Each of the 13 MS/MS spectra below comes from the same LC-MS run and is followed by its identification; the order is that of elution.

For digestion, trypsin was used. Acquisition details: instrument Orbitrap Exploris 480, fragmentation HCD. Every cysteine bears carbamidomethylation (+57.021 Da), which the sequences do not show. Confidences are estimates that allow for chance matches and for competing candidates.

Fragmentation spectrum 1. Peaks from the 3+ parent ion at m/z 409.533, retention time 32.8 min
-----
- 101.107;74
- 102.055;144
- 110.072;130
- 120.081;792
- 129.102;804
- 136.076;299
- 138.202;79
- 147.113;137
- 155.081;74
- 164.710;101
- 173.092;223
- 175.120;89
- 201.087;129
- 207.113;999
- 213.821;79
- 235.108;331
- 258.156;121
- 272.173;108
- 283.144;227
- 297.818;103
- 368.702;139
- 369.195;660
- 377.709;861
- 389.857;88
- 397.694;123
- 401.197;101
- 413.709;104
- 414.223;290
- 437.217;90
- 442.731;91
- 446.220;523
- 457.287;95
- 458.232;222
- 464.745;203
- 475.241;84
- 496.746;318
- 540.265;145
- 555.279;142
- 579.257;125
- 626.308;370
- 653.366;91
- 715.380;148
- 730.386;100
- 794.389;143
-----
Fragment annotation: y1 (175.120), y4 (579.257), y6 (794.389), y6++ (397.694), y7++ (446.220), y7+++ (297.818), y8++ (496.746), b2 (235.108), y2-CH4SO (258.156), y6-CH4SO (730.386), y7-CH4SO++ (414.223), y7-H2O++ (437.217), y8-CH4SO++ (464.745), a2 (207.113), K immonium (101.107), E immonium (102.055), F immonium (120.081)
Top candidate: SFTPSKQEM(+15.99)R
Estimated confidence: very strong
Modified residues: oxidation on M9; Monoisotopic mass: 1225.5761 Da; Neutral mass: 1225.577 Da

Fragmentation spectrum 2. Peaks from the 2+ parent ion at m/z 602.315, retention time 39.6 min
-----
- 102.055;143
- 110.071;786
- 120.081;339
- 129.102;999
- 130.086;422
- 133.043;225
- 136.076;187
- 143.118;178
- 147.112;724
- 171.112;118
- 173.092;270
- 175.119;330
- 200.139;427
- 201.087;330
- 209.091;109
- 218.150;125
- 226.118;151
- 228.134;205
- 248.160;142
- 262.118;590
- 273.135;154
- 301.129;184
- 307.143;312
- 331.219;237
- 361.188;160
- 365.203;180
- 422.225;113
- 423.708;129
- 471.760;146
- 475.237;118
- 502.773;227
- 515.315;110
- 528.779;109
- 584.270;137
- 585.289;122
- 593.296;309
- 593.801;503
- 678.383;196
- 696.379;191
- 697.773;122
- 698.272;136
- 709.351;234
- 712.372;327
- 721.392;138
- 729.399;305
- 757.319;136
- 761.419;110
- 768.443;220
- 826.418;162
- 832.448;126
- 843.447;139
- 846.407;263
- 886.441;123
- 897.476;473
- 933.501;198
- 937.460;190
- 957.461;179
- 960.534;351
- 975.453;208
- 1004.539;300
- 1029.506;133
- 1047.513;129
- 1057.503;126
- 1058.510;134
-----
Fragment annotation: y1 (175.119), y2 (331.219), y6 (729.399), y6++ (365.203), y7 (843.447), y7++ (422.225), y8++ (471.760), y9++ (528.779), b2 (262.118), b3 (361.188), b9 (1029.506), y6-NH3 (712.372), y7-NH3 (826.418), precursor-NH3++ (593.801), E immonium (102.055), F immonium (120.081)
Top candidate: FNVNPATERR
Estimated confidence: very strong
Modified residues: none; Monoisotopic mass: 1202.6156 Da; Neutral mass: 1202.615 Da

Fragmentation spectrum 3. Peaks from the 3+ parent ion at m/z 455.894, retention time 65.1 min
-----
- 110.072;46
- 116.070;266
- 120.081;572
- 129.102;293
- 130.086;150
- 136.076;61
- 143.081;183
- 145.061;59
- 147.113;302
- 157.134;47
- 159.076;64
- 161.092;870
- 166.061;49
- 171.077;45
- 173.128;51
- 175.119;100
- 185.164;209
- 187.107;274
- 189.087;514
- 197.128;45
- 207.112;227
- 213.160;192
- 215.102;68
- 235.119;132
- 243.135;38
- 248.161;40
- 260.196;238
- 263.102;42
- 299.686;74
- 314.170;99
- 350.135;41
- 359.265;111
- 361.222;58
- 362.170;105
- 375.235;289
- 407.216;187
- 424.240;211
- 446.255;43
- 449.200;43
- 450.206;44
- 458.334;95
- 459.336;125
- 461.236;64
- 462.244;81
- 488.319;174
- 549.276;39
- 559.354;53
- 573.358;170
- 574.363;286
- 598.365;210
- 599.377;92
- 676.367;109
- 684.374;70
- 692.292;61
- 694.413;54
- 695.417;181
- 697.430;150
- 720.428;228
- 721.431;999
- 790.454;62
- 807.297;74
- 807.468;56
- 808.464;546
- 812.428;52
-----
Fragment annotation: y1 (175.119), y3 (375.235), y4 (488.319), y5 (559.354), b6 (692.292), a2 (159.076), F immonium (120.081)
Top candidate: DAKDFDDALSIR
Estimated confidence: strong
Modified residues: none; Monoisotopic mass: 1364.6572 Da; Neutral mass: 1364.660 Da
Likely also present: TSFDVVLK/2 at m/z 454.76, with y1 (147.113), b2 (189.087), y2 (260.196), y3 (359.265), y4 (458.334), y5 (573.358), y6 (720.428)

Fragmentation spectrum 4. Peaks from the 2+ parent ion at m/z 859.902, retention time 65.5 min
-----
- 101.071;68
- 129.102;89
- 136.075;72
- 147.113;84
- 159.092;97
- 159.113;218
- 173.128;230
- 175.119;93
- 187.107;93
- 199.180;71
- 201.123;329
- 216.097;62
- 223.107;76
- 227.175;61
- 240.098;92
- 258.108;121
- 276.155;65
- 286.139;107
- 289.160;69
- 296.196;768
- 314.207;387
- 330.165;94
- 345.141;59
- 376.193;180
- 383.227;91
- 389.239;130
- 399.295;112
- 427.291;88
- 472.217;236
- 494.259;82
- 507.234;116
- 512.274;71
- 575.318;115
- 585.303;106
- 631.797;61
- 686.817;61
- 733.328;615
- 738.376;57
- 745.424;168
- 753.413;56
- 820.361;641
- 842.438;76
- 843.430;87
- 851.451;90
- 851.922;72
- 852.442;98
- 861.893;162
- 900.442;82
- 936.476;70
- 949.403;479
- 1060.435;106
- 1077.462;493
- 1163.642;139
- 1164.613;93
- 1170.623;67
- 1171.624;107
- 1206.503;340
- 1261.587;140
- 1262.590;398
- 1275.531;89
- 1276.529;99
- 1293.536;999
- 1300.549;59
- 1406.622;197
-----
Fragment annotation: y1 (175.119), y10 (1261.587), b2 (201.123), b3 (330.165), y11-NH3++ (686.817), a2 (173.128), Q immonium (101.071), Y immonium (136.075)
Top candidate: SIEQPTYSYLTCTR
Estimated confidence: strong
Modified residues: only the fixed ones; Monoisotopic mass: 1717.7981 Da; Neutral mass: 1717.789 Da

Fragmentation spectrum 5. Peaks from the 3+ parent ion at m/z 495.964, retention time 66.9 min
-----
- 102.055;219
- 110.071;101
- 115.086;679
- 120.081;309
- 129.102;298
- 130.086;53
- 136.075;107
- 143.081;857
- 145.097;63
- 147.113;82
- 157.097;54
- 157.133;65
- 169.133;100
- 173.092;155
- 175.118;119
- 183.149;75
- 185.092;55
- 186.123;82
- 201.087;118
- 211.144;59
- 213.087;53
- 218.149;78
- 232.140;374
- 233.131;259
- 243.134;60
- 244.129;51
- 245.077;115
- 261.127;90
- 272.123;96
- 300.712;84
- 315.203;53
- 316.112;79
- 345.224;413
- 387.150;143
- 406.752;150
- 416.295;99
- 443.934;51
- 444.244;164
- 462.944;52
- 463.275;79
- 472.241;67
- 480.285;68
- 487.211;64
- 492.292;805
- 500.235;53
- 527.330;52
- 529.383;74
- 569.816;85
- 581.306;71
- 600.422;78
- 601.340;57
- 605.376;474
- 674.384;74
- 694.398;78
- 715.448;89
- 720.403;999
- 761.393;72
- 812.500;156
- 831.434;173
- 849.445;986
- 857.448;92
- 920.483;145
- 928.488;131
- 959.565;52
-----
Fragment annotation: y1 (175.118), y3 (416.295), y4 (529.383), y5 (600.422), y5++ (300.712), y6 (715.448), y7 (812.500), y7++ (406.752), y8 (959.565), y8++ (480.285), y10++ (601.340), y11+++ (443.934), y12+++ (462.944), b2 (157.097), b6 (674.384), a2 (129.102), E immonium (102.055), F immonium (120.081), y12+++ M+1 (463.275)
Top candidate: VGKLEFPDALLKR
Estimated confidence: very strong
Modified residues: none; Monoisotopic mass: 1484.8715 Da; Neutral mass: 1484.870 Da
Likely also present: AAEDLFIGR/2 at m/z 496.26, with b2 (143.081), y2 (232.140), b3 (272.123), y3 (345.224), b4 (387.150), y4 (492.292), b5 (500.235), y5 (605.376), y6 (720.403), y7 (849.445), y8 (920.483)

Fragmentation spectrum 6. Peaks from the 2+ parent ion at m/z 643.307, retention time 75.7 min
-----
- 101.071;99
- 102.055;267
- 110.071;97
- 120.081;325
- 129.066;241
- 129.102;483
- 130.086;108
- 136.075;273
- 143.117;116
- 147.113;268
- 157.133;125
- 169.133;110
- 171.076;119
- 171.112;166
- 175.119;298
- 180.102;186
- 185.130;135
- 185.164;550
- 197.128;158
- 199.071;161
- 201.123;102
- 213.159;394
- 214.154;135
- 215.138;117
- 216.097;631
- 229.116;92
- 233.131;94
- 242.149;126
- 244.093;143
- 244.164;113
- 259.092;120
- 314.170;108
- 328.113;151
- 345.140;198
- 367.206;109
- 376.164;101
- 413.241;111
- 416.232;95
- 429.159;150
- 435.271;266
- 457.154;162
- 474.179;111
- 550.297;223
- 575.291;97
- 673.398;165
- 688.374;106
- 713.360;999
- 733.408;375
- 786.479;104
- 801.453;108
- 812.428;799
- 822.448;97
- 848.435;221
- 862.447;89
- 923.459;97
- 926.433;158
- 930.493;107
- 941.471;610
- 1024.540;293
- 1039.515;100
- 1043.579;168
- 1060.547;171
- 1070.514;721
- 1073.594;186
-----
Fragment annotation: y1 (175.119), y3 (435.271), y4 (550.297), y5 (713.360), y6 (812.428), y7 (941.471), y8 (1070.514), b2 (216.097), b3 (345.140), b4 (474.179), y7-H2O (923.459), b2-NH3 (199.071), b3-NH3 (328.113), b4-NH3 (457.154), internal-EV-CO (201.123), internal-EV (229.116), internal-NE (244.093), internal-EE (259.092), E immonium (102.055), F immonium (120.081), Y immonium (136.075)
Top candidate: TNEEVYDFLR
Estimated confidence: very strong
Modified residues: none; Monoisotopic mass: 1284.5986 Da; Neutral mass: 1284.599 Da
Likely also present: LAEVIQEEGIDPTSTSLK/3 at m/z 644.01, with y1 (147.113), b2 (185.130), b3 (314.170), b4 (413.241), y7 (733.408), y8 (848.435)

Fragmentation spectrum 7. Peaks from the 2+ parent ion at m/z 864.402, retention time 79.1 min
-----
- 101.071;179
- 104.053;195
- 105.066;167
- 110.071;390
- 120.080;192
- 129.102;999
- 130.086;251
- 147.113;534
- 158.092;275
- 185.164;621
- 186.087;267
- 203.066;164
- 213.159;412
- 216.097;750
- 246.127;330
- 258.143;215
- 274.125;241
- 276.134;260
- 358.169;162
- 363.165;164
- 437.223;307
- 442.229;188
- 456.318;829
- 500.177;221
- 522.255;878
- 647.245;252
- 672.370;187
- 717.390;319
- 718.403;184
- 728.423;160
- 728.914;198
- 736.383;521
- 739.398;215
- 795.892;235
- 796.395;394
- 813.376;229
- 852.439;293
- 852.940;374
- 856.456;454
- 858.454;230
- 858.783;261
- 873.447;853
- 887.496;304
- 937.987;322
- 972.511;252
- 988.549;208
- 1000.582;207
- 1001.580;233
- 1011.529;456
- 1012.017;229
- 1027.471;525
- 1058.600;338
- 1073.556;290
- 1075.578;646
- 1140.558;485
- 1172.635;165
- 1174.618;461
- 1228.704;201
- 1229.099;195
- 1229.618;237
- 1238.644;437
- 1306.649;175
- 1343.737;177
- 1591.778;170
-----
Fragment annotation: y1 (147.113), y4 (522.255), y6 (813.376), y8 (1027.471), y9 (1140.558), b2 (203.066), y1-H2O (129.102), y1-NH3 (130.086), Q immonium (101.071)
Top candidate: SDANSLIDVYQPYDK
Estimated confidence: strong
Modified residues: none; Monoisotopic mass: 1726.8050 Da; Neutral mass: 1726.789 Da
Likely also present: VLNDKFGILDGLMTTVHSTTATQK/3 at m/z 864.12, with b2 (213.159), b4 (442.229), b6 (717.390), y7 (736.383), y8 (873.447), b8 (887.496), y9 (972.511), b9 (1000.582), y10 (1073.556), b11 (1172.635)

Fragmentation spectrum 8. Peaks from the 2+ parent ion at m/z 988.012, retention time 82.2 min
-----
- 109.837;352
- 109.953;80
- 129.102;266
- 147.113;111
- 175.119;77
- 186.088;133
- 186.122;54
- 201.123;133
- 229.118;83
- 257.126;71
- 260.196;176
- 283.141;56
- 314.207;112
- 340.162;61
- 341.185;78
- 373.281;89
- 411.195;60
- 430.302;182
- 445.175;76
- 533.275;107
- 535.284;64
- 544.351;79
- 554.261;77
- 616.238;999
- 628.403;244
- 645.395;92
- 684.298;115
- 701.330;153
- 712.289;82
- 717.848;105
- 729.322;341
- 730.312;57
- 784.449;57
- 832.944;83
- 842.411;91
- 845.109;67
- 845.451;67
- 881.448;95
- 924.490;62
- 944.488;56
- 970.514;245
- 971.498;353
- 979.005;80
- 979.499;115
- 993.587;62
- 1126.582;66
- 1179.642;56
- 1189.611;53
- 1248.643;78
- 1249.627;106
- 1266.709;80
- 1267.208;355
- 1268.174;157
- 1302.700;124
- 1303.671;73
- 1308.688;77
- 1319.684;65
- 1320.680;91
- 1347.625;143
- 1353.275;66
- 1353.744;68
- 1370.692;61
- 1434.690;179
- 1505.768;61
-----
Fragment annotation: y1 (147.113), y2 (260.196), y3 (373.281), y6 (628.403), y9 (993.587), y11 (1179.642), y12 (1308.688), y15++ (832.944), b4 (554.261), b11 (1347.625), y1-H2O (129.102), a2 (283.141), precursor-H2O++ (979.005), precursor-NH3++ (979.499)
Top candidate: YFKDIEADHLDPASLLK
Estimated confidence: very strong
Modified residues: none; Monoisotopic mass: 1974.0098 Da; Neutral mass: 1974.009 Da

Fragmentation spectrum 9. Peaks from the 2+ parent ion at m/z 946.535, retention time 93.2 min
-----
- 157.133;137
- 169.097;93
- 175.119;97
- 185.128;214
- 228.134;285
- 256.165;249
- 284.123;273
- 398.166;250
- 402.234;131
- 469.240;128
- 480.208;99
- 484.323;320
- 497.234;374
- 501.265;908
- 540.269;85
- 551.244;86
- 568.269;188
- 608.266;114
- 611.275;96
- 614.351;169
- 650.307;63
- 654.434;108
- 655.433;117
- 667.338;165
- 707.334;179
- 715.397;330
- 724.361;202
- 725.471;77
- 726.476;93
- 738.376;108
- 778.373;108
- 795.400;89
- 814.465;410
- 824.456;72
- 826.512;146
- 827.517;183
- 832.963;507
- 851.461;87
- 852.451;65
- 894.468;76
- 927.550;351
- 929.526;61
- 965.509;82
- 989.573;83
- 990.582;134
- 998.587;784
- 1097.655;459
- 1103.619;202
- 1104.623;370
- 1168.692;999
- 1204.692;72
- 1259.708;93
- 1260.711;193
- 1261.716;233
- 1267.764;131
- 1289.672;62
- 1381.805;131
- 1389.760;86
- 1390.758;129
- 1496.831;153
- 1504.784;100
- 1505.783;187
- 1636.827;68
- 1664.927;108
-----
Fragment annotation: y5 (501.265), y6 (614.351), y7 (715.397), y8 (814.465), y9 (927.550), y10 (998.587), y11 (1097.655), y12 (1168.692), y13 (1267.764), y14 (1381.805), y15 (1496.831), y17 (1664.927), y17++ (832.963), b2 (228.134), b7 (724.361), b8 (795.400), b9 (894.468), b10 (965.509), y17-NH3++ (824.456), b6-NH3 (608.266), b7-NH3 (707.334), b8-NH3 (778.373), internal-PA (169.097), internal-PAD (284.123), internal-NPAD (398.166), internal-PADNV (497.234), internal-PADNVA (568.269)
Top candidate: INPADNVAVAIVTLPAGEK
Estimated confidence: strong
Modified residues: none; Monoisotopic mass: 1891.0415 Da; Neutral mass: 1891.055 Da
Likely also present: ALAMDEGVNYTAGLPVIR/2 at m/z 945.49, with y1 (175.119), b2 (185.128), b3 (256.165), y4 (484.323), y6 (654.434), y7 (725.471), y8 (826.512), y9 (989.573), y10 (1103.619), y12 (1259.708)

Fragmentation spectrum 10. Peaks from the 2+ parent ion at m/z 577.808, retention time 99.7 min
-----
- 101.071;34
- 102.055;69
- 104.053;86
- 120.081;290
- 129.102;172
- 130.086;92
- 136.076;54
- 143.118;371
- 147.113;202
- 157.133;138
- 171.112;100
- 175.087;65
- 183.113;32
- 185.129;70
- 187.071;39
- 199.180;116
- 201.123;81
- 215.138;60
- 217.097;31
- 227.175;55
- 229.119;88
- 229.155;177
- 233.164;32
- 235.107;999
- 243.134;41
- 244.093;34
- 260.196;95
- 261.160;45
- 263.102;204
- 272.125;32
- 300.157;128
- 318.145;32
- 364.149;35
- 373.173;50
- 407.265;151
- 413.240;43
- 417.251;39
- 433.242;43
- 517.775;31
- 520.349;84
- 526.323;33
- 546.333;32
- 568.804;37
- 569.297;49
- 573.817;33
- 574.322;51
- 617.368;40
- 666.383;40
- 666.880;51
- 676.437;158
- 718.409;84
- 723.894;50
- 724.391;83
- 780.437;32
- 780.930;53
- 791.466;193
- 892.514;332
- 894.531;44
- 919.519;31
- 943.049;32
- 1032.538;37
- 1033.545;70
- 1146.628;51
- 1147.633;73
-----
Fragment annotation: y1 (147.113), y2 (260.196), y3 (407.265), y4 (520.349), y6 (676.437), y7 (791.466), y8 (892.514), b2 (263.102), b3 (364.149), y1-H2O (129.102), y1-NH3 (130.086), a2 (235.107), precursor-H2O++ (568.804), precursor-NH3++ (569.297), internal-IF-CO (233.164), internal-IF (261.160), internal-DGV (272.125), internal-TDGV (373.173), internal-GVIF (417.251), F immonium (120.081)
Top candidate: DFTDGVIFLK
Estimated confidence: very strong
Modified residues: none; Monoisotopic mass: 1153.6019 Da; Neutral mass: 1153.601 Da

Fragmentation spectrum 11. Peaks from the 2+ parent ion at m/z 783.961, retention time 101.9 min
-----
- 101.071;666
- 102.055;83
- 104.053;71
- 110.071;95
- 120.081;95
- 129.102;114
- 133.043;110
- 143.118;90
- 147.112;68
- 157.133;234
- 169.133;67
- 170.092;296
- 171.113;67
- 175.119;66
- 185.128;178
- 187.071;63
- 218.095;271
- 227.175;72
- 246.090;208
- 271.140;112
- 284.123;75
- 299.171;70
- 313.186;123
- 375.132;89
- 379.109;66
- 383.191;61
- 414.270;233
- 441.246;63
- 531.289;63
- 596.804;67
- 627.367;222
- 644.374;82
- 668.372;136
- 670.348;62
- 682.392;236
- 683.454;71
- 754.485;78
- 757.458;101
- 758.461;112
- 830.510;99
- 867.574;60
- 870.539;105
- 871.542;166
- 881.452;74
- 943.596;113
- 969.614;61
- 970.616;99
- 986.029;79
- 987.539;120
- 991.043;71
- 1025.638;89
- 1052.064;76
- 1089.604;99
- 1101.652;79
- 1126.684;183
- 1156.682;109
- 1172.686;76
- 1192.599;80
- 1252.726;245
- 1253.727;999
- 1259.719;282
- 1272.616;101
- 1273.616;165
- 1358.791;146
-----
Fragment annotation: y1 (147.112), y4 (414.270), y7 (683.454), y8 (754.485), y9 (867.574), y11 (1025.638), y12 (1126.684), b2 (171.113), b5 (441.246), y1-H2O (129.102), a2 (143.118)
Top candidate: AVGNVTSALAGLVPGLK
Estimated confidence: strong
Modified residues: none; Monoisotopic mass: 1565.9141 Da; Protein match: TonB-dependent receptor (DWX27_16325, A0AAQ0LMQ8); Protein positions: 148-164; Neutral mass: 1565.907 Da
Likely also present: NMETGEQSLVSAEELIQTLKK/3 at m/z 783.40, with b2 (246.090), b3 (375.132), y9 (1101.652), y10 (1172.686), y11 (1259.719), y12 (1358.791)

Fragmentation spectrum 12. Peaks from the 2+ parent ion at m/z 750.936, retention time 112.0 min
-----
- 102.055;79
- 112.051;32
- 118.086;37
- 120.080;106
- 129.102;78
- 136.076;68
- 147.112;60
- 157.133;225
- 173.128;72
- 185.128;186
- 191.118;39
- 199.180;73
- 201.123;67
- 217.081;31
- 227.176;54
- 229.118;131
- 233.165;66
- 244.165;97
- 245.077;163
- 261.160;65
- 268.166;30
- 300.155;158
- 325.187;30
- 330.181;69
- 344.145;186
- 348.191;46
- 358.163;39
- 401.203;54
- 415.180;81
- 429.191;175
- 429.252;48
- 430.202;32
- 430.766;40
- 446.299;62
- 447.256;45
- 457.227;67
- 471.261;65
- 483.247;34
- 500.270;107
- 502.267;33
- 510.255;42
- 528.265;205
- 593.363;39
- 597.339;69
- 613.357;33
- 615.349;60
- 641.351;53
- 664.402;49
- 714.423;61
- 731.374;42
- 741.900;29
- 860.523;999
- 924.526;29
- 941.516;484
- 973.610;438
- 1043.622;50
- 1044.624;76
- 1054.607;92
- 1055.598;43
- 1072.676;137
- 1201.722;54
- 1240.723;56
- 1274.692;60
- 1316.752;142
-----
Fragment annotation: y1 (147.112), y4 (446.299), y5 (593.363), y6 (664.402), y8 (860.523), y8++ (430.766), y9 (973.610), y10 (1072.676), y11 (1201.722), y12 (1316.752), b2 (185.128), b3 (300.155), b4 (429.191), b5 (528.265), b6 (641.351), y1-H2O (129.102), b5-H2O (510.255), a2 (157.133), a4 (401.203), a5 (500.270), a6 (613.357), internal-SI-CO (173.128), internal-SI (201.123), internal-DE-CO (217.081), internal-LD (229.118), internal-DE (245.077), internal-PVA (268.166), internal-FSI-H2O (330.181), internal-DEV (344.145), internal-FSI (348.191), internal-LDE (358.163), internal-LDEV (457.227), internal-PVAFS (502.267), internal-PVAFSI (615.349), E immonium (102.055), F immonium (120.080)
Top candidate: ALDEVLPVAFSIVK
Estimated confidence: very strong
Modified residues: none; Monoisotopic mass: 1499.8599 Da; Neutral mass: 1499.857 Da

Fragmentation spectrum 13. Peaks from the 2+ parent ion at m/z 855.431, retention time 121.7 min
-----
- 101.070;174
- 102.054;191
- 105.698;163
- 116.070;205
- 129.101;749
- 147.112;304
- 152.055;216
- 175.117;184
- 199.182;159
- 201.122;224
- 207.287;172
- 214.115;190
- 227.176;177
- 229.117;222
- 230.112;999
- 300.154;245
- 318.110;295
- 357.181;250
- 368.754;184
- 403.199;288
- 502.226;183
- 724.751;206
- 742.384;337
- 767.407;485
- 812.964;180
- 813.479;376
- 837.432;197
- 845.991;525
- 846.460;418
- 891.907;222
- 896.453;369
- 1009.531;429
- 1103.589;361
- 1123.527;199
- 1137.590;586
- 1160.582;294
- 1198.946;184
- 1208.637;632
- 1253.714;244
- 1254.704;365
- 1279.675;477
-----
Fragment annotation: y1 (175.117), y7 (767.407), y8 (896.453), y9 (1009.531), y10 (1137.590), y11 (1208.637), y12 (1279.675), b3 (318.110), b5 (502.226), internal-GTA (230.112), internal-ADI (300.154), Q immonium (101.070), E immonium (102.054)
Top candidate: MADIAAQLEGTAYVTR
Estimated confidence: very strong
Modified residues: none; Monoisotopic mass: 1708.8454 Da; Neutral mass: 1708.847 Da